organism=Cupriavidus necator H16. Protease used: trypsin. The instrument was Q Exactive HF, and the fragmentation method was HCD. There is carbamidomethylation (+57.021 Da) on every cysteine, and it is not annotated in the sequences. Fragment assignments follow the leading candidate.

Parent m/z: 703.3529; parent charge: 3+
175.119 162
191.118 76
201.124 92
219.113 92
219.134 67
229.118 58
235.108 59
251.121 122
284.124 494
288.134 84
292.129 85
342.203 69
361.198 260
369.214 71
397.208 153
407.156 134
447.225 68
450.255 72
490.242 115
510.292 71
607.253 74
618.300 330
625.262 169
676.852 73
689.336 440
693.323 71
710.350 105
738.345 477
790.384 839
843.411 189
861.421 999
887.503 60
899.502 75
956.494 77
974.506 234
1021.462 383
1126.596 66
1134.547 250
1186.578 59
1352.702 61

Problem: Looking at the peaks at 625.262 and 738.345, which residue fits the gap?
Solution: The step is 113.083; leucine or isoleucine (L/I) has residue mass 113.084 and matches it.

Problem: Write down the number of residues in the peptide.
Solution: A total of 18 residues.

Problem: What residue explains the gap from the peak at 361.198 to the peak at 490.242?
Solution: The observed gap, 129.044, agrees with the residue mass of glutamate (E), 129.043.

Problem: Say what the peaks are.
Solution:
y1	175.119
a2	191.118
internal-DI-CO	201.124
b2	219.113
internal-DI	229.118
internal-AY	235.108
internal-PAD	284.124
internal-YQ	292.129
internal-DLL	342.203
y2	361.198
internal-DIPA	397.208
internal-YQD	407.156
y3	490.242
internal-PADLL	510.292
b5-H2O	607.253
y4	618.300
b5	625.262
y12-H2O²⁺	676.852
y5	689.336
a6	710.350
b6	738.345
y6	790.384
y7-H2O	843.411
y7	861.421
y8-H2O	956.494
y8	974.506
b9	1021.462
b10	1134.547
y12-H2O	1352.702

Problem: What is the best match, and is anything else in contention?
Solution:
1) FAYQDIPADLLATAQEWR	0.99

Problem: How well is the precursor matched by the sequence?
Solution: The calculated m/z comes out at 703.3531, for an error of -0.3 ppm.

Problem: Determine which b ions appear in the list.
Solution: b2, b5, b6, b9 and b10.

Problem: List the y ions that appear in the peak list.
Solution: y1, y2, y3, y4, y5, y6, y7 and y8.

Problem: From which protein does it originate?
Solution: Elongation factor G (fusA, Q0K4Z4), residues 202 to 219.